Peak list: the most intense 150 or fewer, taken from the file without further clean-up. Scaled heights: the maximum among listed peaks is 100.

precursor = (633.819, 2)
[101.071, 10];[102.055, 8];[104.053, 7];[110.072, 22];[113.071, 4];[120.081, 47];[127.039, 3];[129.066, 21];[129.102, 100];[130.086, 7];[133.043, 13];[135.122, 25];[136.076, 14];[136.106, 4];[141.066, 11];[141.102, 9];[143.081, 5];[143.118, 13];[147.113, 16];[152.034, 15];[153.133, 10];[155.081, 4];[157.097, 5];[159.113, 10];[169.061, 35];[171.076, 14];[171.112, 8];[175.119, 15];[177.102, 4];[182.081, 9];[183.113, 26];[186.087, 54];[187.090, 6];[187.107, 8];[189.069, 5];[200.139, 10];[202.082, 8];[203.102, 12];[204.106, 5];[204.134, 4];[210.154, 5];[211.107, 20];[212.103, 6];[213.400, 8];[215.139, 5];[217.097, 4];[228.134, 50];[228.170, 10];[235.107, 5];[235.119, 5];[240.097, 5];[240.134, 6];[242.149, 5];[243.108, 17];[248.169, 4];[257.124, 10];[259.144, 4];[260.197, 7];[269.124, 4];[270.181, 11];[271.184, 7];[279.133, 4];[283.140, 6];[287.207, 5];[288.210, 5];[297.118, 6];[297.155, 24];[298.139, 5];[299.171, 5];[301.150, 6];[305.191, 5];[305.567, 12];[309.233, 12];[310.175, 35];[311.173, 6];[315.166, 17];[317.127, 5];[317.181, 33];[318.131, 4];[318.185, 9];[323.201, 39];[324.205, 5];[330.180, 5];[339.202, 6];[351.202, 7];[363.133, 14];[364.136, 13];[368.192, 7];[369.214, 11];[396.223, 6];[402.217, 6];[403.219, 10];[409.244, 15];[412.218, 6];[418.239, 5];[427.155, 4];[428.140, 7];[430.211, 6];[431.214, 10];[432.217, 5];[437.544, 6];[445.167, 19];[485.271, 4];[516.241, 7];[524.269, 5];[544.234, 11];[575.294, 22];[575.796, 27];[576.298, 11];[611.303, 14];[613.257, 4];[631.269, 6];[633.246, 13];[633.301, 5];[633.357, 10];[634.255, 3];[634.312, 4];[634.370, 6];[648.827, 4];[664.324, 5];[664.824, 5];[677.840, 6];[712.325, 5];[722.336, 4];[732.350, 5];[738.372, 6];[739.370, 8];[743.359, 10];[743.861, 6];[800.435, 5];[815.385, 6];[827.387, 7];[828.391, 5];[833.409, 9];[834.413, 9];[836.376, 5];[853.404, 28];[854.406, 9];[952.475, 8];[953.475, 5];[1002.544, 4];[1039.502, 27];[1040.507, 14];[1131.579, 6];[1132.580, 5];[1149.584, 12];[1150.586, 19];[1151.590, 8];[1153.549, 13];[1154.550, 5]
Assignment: INSVNQSDVKY (99%)
Modified residues: none
Formula: C54H87N15O20
Theoretical neutral mass: 1265.6252 Da
Matched intensity: 23%
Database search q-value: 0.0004
Taxon: Mus musculus
Measured neutral mass: 1265.623 Da
Order taken from the database: N5-Q6
Assignments: 182.081 (y1) | 310.175 (y2) | 409.244 (y3) | 524.269 (y4) | 611.303 (y5) | 853.404 (y7) | 952.475 (y8) | 1039.502 (y9) | 1153.549 (y10) | 228.134 (b2) | 315.166 (b3) | 722.336 (y6-NH3) | 836.376 (y7-NH3) | 211.107 (b2-NH3) | 297.155 (b3-H2O) | 298.139 (b3-NH3) | 396.223 (b4-H2O) | 200.139 (a2) | 283.140 (int NSV-H2O) | 301.150 (int NSV) | 445.167 (int NQSD) | 101.071 (imm(Q)) | 136.076 (imm(Y)) | 854.406 (y7 isotope) | 953.475 (y8 isotope) | 1040.507 (y9 isotope) | 1154.550 (y10 isotope)

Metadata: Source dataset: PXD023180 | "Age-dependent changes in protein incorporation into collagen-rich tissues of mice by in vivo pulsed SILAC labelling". organism=Mus musculus. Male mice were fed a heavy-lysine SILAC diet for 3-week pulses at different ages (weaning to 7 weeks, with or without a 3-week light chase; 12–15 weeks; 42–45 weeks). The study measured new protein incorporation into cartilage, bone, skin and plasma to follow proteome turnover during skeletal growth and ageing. Recorded for this sample: treatment: pulsed SILAC heavy lysine diet. Protease: trypsin. Note that fragmentation was by HCD.